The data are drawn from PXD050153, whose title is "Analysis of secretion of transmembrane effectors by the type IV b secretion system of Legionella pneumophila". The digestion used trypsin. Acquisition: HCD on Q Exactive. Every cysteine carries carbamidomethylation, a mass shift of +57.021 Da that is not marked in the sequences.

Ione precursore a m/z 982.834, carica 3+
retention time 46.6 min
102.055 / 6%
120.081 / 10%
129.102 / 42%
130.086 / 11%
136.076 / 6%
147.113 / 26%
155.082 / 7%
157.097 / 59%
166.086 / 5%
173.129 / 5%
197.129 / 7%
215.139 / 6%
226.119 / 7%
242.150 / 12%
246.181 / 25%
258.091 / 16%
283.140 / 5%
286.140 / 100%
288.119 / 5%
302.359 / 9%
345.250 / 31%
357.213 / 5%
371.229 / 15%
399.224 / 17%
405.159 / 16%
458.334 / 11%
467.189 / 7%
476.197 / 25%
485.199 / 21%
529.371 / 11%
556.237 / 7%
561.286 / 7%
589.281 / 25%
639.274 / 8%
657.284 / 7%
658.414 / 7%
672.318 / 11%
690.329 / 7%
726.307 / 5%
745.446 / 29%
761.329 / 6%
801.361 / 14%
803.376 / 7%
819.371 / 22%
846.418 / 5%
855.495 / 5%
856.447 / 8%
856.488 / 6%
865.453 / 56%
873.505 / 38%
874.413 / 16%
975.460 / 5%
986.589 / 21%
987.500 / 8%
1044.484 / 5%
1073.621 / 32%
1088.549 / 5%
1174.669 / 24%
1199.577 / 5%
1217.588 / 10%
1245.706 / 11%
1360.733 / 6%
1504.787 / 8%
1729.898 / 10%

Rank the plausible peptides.
GVEIPCFALTEPGAGSDATSIQSEAIVVK
Assignment confidence: 99%

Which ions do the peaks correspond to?
imm(E): 102.055
imm(F): 120.081
a2: 129.102
y1-NH3: 130.086
y1: 147.113
PG internal: 155.082
b2: 157.097
y3 2+: 173.129
LT-H2O internal: 197.129
LT internal: 215.139
PGA internal: 226.119
IQ internal: 242.150
y2: 246.181
PC internal: 258.091
PGAG internal: 283.140
b3: 286.140
DAT internal: 288.119
y3: 345.250
a4: 371.229
b4: 399.224
PCF internal: 405.159
y4: 458.334
PCFA internal: 476.197
PGAGSD internal: 485.199
y5: 529.371
PCFAL internal: 589.281
y6: 658.414
PCFALT internal: 690.329
y7: 745.446
b7: 803.376
a8: 846.418
y8-H2O: 855.495
y18-H2O 2+: 856.447
y18 2+: 865.453
y8: 873.505
b8: 874.413
y9: 986.589
b9: 987.500
y10: 1073.621
b10: 1088.549
y11: 1174.669
b11-H2O: 1199.577
b11: 1217.588
y12: 1245.706
y13: 1360.733
y15: 1504.787
y18: 1729.898

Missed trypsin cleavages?
Count: 0.